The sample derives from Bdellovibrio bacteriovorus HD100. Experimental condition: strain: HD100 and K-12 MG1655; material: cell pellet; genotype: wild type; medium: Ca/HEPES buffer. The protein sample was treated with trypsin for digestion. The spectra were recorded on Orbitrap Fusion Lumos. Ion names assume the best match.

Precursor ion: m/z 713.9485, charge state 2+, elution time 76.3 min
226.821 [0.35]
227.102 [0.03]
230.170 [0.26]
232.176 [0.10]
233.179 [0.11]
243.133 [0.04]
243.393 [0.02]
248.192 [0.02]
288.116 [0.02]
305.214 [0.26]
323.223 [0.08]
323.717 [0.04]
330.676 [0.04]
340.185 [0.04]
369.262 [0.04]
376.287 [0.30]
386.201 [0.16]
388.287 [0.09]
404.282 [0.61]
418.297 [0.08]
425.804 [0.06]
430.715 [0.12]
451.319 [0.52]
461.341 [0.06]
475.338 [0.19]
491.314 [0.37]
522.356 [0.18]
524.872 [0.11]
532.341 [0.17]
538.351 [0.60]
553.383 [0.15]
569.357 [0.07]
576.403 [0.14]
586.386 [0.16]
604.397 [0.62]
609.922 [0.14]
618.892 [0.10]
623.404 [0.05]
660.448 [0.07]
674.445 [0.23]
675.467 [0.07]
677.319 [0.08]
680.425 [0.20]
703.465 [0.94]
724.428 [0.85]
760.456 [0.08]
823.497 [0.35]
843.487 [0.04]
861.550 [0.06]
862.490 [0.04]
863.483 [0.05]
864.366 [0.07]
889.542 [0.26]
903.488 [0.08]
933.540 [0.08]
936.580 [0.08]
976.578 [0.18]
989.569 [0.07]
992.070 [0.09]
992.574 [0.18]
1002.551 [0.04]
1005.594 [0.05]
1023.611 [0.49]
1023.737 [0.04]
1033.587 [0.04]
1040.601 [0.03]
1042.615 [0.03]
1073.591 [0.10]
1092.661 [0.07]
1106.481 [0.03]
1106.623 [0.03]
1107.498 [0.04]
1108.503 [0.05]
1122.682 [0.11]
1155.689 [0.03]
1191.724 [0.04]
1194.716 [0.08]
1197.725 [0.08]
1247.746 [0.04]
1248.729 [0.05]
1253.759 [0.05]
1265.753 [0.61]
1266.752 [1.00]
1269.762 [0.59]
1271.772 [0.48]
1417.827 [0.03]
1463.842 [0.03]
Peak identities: 451.319 (y1); 538.351 (y2); 724.428 (y3); 823.497 (y4); 936.580 (y5); 1023.611 (y6); 404.282 (b1); 491.314 (b2); 604.397 (b3); 703.465 (b4); 889.542 (b5); 976.578 (b6); 1005.594 (y6-H2O); 586.386 (b3-H2O); 376.287 (a1); 576.403 (a3); 675.467 (a4); 861.550 (a5); 305.214 (tag ion)
ID: [TMTpro]-VSLVWSK[TMTpro]
Confidence: 99%
Modified residues: a TMTpro tag on the N-terminus and a TMTpro tag on K7; Molecular formula: C55[13C]14H113N11[15N]4O16; Error: -1.1 ppm; Protein: Putative lipoprotein (Bd0296, Q6MR05); Position in protein: 200-206; Measured neutral mass: 1425.882 Da; Residues the ladder does not order: none